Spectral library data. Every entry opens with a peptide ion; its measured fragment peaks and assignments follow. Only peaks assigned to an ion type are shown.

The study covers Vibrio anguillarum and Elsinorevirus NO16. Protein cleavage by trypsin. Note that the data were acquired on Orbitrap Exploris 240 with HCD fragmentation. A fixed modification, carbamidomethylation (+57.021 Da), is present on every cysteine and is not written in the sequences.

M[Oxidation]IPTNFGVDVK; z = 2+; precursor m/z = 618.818
129.102:6 y1-H2O
130.086:5 y1-NH3
147.113:8 y1
171.113:7 internal-PT-CO
199.107:3 internal-PT
233.132:100 a2
246.181:10 y2
261.126:7 b2
262.121:3 internal-NF
295.141:4 internal-PTN-H2O
313.150:7 internal-PTN
361.209:5 y3
419.193:3 internal-FGVD
616.308:3 internal-PTNFGV
664.366:7 y6
778.406:5 y7
879.454:8 y8
976.507:24 y9
Chance of being right: 99%

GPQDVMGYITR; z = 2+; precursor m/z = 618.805
101.071:77 immonium Q
104.053:15 immonium M
127.086:100 a2
136.076:31 immonium Y
155.081:40 b2
175.119:28 y1
259.141:17 y2-NH3
341.147:18 internal-PQD
398.163:26 b4
609.333:60 y5
740.378:90 y6
839.443:25 y7
954.469:65 y8
1065.506:28 y9-NH3
1082.531:24 y9
Chance of being right: 99%